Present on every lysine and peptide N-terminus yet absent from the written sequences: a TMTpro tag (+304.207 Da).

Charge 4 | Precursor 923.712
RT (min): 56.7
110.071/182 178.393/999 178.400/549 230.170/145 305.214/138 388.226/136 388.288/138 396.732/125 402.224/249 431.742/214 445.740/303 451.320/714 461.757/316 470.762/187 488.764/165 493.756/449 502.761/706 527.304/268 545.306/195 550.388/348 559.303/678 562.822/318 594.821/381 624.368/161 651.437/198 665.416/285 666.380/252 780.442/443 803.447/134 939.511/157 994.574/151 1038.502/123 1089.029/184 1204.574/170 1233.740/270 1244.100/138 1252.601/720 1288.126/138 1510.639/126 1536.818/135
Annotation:
ion	m/z
y1	451.320
y2	550.388
y3	665.416
y4	780.442
y6	994.574
y15^2+	1038.502
y16^2+	1089.029
y19^2+	1252.601
y20^2+	1288.126
b3	666.380
b4	803.447
b4^2+	402.224
b5^2+	445.740
b6^2+	502.761
b7^2+	559.303
b8^2+	594.821
y19-NH3^2+	1244.100
b6-H2O^2+	493.756
immonium H	110.071
intact tag	305.214
Rank 1: ITM(ox)HSNLAPTETQDVSWSEIDTLDDVK with a sodium ion in place of a proton (+21.982 Da) (unlocalised) (90%)
Observed mass: 3690.819 Da

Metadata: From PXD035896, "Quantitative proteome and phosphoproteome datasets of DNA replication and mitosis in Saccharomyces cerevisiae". The sample material stems from Saccharomyces cerevisiae. Sample details: strain: W303; material: cells; genotype: wild type; medium: YEPD (yeast extract, peptone, glucose); method: TMT isobaric labelling. Digestion was done with trypsin. MS/MS fragmentation: HCD.